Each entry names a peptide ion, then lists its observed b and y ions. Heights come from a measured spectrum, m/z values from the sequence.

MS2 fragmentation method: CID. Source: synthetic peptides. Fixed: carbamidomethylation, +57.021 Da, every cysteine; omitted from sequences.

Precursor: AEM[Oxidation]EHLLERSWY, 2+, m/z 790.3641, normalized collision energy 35
368.160	4	y2
477.165	4	b4
552.285	11	y8^2+
563.271	14	b9^2+
606.788	21	b10^2+
611.294	43	y4
614.224	21	b5
690.324	100	y10^2+
699.827	82	b11^2+
727.308	36	b6
740.336	54	y5
754.846	7	y11^2+
840.392	25	b7
853.420	68	y6
966.504	39	y7
969.435	21	b8
1103.563	29	y8
1125.536	11	b9
1212.568	11	b10
1232.606	11	y9

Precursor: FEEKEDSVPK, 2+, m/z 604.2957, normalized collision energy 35
244.166	90	y2
277.118	25	b2
343.234	3	y3
401.719	2	y7^2+
406.161	10	b3
430.266	53	y4
466.240	51	y8^2+
530.761	8	y9^2+
534.256	4	b4
545.293	15	y5
663.298	9	b5
674.336	36	y6
778.325	63	b6
802.430	32	y7
865.357	4	b7
931.473	53	y8
964.426	100	b8
1060.516	2	y9
1061.479	2	b9

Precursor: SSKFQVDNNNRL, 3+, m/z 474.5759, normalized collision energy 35
175.071	11	b2
258.648	5	y4^2+
288.203	5	y2
289.650	16	b5^2+
303.166	5	b3
315.670	27	y5^2+
339.184	46	b6^2+
373.183	43	y6^2+
396.698	100	b7^2+
402.246	38	y3
422.717	31	y7^2+
450.235	3	b4
453.719	31	b8^2+
510.741	16	b9^2+
516.289	44	y4
560.281	13	y9^2+
567.762	2	b10^2+
578.293	49	b5
624.328	52	y10^2+
630.332	69	y5
645.813	41	b11^2+
667.844	11	y11^2+
677.362	26	b6
745.359	46	y6
792.389	13	b7
844.427	5	y7
906.432	2	b8

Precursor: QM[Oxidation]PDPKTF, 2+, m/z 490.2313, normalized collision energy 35
166.086	32	y1
267.134	18	y2
276.101	11	b2
352.684	14	y6^2+
357.168	7	b6^2+
407.692	100	b7^2+
426.202	11	y7^2+
704.361	18	y6
713.329	18	b6
814.376	39	b7

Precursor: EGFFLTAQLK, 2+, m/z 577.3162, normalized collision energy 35
187.071	1	b2
260.197	5	y2
334.140	6	b3
388.255	8	y3
410.750	4	y7^2+
459.293	31	y4
481.208	4	b4
484.284	8	y8^2+
560.340	100	y5
594.292	6	b5
673.424	42	y6
695.340	3	b6
766.377	2	b7
820.493	25	y7
894.436	2	b8
967.561	2	y8
1007.520	3	b9

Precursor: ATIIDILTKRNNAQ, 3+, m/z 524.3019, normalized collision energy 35
173.092	4	b2
286.176	2	b3
365.701	4	y6^2+
399.260	3	b4
416.225	16	y7^2+
472.767	6	y8^2+
485.303	2	b9^2+
514.287	3	b5
529.309	4	y9^2+
563.353	1	b10^2+
586.823	17	y10^2+
602.300	7	y5
627.371	4	b6
643.365	34	y11^2+
699.907	100	y12^2+
740.455	2	b7
750.431	3	y13^2+
841.503	1	b8

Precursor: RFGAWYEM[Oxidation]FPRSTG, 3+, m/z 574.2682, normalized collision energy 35
177.087	1	y2
259.140	11	y5^2+
264.119	1	y3
304.177	2	b2
309.661	1	b5^2+
332.674	12	y6^2+
361.198	2	b3
391.193	14	b6^2+
406.192	24	y7^2+
420.220	11	y4
432.235	6	b4
455.714	29	b7^2+
470.713	29	y8^2+
517.273	100	y5
529.232	78	b8^2+
552.245	82	y9^2+
602.766	47	b9^2+
618.315	17	b5
645.285	7	y10^2+
651.292	10	b10^2+
664.341	40	y6
680.803	4	y11^2+
709.314	5	y12^2+
729.343	18	b11^2+
772.859	10	b12^2+
781.378	17	b6
782.848	10	y13^2+
811.377	20	y7
823.383	14	b13^2+
910.421	11	b7
940.419	6	y8
1057.456	5	b8
1204.524	5	b9

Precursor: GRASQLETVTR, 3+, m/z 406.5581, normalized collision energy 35
175.119	10	y1
238.645	14	y4^2+
250.632	14	b5^2+
276.167	33	y2
285.167	14	b3
303.166	10	y5^2+
307.174	62	b6^2+
359.708	10	y6^2+
371.696	86	b7^2+
372.199	33	b4
375.235	24	y3
422.220	29	b8^2+
471.754	29	b9^2+
476.283	100	y4
500.258	33	b5
522.278	5	b10^2+
605.325	38	y5
613.342	19	b6
742.384	10	b7

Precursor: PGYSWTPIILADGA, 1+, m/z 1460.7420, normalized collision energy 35
559.309	2	y6
591.256	5	b5
692.304	13	b6
769.445	36	y8
789.357	2	b7
870.493	10	y9
902.441	20	b8
1015.525	49	b9
1056.572	6	y10
1128.609	43	b10
1143.604	3	y11
1199.646	27	b11
1306.668	2	y12
1314.673	100	b12
1363.689	1	y13
1371.694	17	b13

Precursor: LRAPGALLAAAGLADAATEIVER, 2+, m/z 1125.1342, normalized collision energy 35
495.304	1	b5
516.314	9	y4
566.341	2	b6
588.367	1	b13^2+
594.317	2	y11^2+
645.357	2	y5
679.425	3	b7
729.383	1	y15^2+
746.404	3	y6
792.509	4	b8
817.441	3	y7
863.546	5	b9
867.481	2	b19^2+
888.479	100	y8
906.497	3	y19^2+
924.023	2	b20^2+
934.583	5	b10
990.542	1	y21^2+
1003.505	6	y9
1005.620	7	b11
1062.642	4	b12
1068.592	2	y22^2+
1074.543	7	y10
1175.726	4	b13
1187.627	3	y11
1244.648	12	y12
1246.763	8	b14
1315.685	9	y13
1361.790	96	b15
1386.722	10	y14
1432.827	4	b16
1457.759	11	y15
1503.864	3	b17
1570.844	5	y16
1683.928	3	y17
1733.954	9	b19
1754.965	1	y18
1811.986	1	y19
1847.039	2	b20
1909.039	6	y20
1946.107	1	b21
1980.076	5	y21

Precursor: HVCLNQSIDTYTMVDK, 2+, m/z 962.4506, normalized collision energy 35
361.208	11	y3
397.165	4	b3
492.249	14	y4
510.249	10	b4
584.774	9	b10^2+
593.296	22	y5
624.292	13	b5
666.306	2	b11^2+
707.830	10	y12^2+
716.830	6	b12^2+
752.351	30	b6
756.360	19	y6
764.372	4	y13^2+
782.350	2	b13^2+
831.884	5	b14^2+
839.383	12	b7
844.387	3	y14^2+
857.407	61	y7
889.398	5	b15^2+
893.921	7	y15^2+
952.467	20	b8
972.434	26	y8
1067.494	53	b9
1085.518	17	y9
1168.542	13	b10
1172.550	46	y10
1300.609	13	y11
1331.605	19	b11
1414.652	38	y12
1432.653	14	b12
1527.736	22	y13
1563.693	13	b13
1662.761	23	b14
1687.767	100	y14
1777.788	16	b15
1786.835	5	y15